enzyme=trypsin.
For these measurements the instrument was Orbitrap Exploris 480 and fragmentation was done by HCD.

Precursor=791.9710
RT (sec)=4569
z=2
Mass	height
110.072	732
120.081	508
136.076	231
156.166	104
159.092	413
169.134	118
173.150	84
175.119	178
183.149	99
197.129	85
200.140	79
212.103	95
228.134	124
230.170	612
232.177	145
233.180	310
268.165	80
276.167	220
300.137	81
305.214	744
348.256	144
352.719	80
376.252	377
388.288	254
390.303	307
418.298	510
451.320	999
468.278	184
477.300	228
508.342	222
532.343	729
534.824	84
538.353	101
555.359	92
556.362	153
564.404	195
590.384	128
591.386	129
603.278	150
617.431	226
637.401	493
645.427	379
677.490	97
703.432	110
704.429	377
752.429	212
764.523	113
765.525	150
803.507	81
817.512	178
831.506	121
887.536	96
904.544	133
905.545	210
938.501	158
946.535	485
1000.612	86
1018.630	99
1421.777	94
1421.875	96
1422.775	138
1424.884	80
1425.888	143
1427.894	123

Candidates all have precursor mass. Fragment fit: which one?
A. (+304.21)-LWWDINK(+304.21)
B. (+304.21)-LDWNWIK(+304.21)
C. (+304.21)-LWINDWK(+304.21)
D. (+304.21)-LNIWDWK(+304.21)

Choose D, (+304.21)-LNIWDWK(+304.21).

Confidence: 0.99
Peak annotations:
159.092,Imm-W
305.214,whole tag
390.303,a1
418.298,b1
451.320,y1
532.343,b2
617.431,a3
637.401,y2
645.427,b3
752.429,y3
803.507,a4
831.506,b4
938.501,y4
946.535,b5